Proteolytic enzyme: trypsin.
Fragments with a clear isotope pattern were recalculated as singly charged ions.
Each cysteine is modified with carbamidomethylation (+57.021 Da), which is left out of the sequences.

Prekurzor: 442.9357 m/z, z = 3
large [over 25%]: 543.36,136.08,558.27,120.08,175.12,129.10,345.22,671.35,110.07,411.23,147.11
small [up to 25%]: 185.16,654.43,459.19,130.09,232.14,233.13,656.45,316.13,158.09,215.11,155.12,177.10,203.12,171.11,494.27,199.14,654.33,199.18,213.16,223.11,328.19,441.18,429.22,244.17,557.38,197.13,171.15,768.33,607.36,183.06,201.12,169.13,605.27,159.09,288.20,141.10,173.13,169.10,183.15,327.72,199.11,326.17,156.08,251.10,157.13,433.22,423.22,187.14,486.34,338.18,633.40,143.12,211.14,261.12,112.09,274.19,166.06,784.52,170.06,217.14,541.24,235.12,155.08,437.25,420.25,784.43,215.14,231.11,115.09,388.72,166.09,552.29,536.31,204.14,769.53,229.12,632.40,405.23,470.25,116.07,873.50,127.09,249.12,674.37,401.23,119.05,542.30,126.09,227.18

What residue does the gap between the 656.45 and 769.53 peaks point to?
A difference of 113.08 is observed; it matches leucine or isoleucine (L/I), residue mass 113.08.

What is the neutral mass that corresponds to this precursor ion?
1325.785 Da, the result of (m/z minus 1.00728) times 3.

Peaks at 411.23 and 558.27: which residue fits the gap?
Difference 147.04, in line with methionine (M) with oxidation (residue mass 147.04).

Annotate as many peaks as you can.
112.09 immonium R-NH3, 158.09 y1-NH3, 175.12 y1, 215.11 y2-NH3, 232.14 y2, 316.13 int(PAM[Oxidation]), 328.19 y3-NH3, 345.22 y3, 411.23 b4, 429.22 int(PAM[Oxidation]L), 494.27 b5-CH4SO, 541.24 b5-NH3, 542.30 int(PAM[Oxidation]LL), 543.36 y5, 558.27 b5, 607.36 b6-CH4SO, 654.33 b6-NH3, 656.45 y6, 671.35 b6, 769.53 y7

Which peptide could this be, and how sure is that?
#1 KNPAM[Oxidation]LLVVLGR: 99%

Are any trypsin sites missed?
It contains 1, located after K1.

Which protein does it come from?
Piwi-like protein Siwi (LOC118265711, A0A2H1VJ96, Spodoptera frugiperda), residues 583 to 594.

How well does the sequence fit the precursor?
From the calculated m/z, 442.9357, an error of 0.0 ppm follows.

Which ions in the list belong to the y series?
y1, y2, y3, y5, y6 and y7.